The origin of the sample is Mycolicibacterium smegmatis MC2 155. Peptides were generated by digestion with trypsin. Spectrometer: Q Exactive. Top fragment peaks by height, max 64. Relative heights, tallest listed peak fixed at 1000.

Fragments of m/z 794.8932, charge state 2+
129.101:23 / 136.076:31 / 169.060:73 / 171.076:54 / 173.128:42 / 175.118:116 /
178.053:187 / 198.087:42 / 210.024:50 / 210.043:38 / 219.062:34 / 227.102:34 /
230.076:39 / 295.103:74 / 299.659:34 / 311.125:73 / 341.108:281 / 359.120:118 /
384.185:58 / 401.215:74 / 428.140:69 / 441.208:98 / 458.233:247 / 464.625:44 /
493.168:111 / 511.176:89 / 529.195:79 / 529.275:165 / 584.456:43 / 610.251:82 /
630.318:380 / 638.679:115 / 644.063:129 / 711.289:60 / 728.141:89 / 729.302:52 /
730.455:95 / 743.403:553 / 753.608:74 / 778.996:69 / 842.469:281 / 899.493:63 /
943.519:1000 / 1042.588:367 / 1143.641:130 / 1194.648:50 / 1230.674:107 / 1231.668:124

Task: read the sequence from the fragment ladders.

Converting the precursor at m/z 794.8932 (2+) to neutral mass gives 1587.772 Da.

The y series is read from the C-terminus and starts from water plus a proton (19.018):
y1 175.118: +156.100 = R
y3 401.215: +226.097 = possibly E + P
y4 458.233: +57.018 = G
y5 529.275: +71.042 = A
y6 630.318: +101.043 = T
y7 743.403: +113.085 = L/I
y8 842.469: +99.066 = V
y9 943.519: +101.050 = T
y10 1042.588: +99.069 = V
y11 1143.641: +101.053 = T
y12 1230.674: +87.033 = S
Between the last y ion and the whole peptide (MH+): 358.11 = residues left unassigned

These singly charged ions give only part of the sequence: (358.11 Da)STVTVLTAG(226.097 Da)R. Mass does not tell L from I, so L stands for either.

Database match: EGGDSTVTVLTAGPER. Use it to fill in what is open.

EGGD accounts for the 358.11 gap (calc. 358.112).
PE accounts for the 226.097 gap (calc. 226.095).
The peptide's calculated mass is 1587.774 Da.

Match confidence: 0.99
Explained peaks: b2-H2O+ = 169.06, y1+ = 175.12, PE internal = 227.10, GGD internal = 230.08, b4-H2O+ = 341.11, b4+ = 359.12, y3-NH3+ = 384.19, y3+ = 401.22, b5-H2O+ = 428.14, y4-NH3+ = 441.21, y4+ = 458.23, b6-H2O+ = 529.20, y5+ = 529.28, y6+ = 630.32, b8-H2O+ = 729.30, y7+ = 743.40, y8+ = 842.47, y9+ = 943.52, y10+ = 1042.59, y11+ = 1143.64, y12+ = 1230.67, y12+ isotope = 1231.67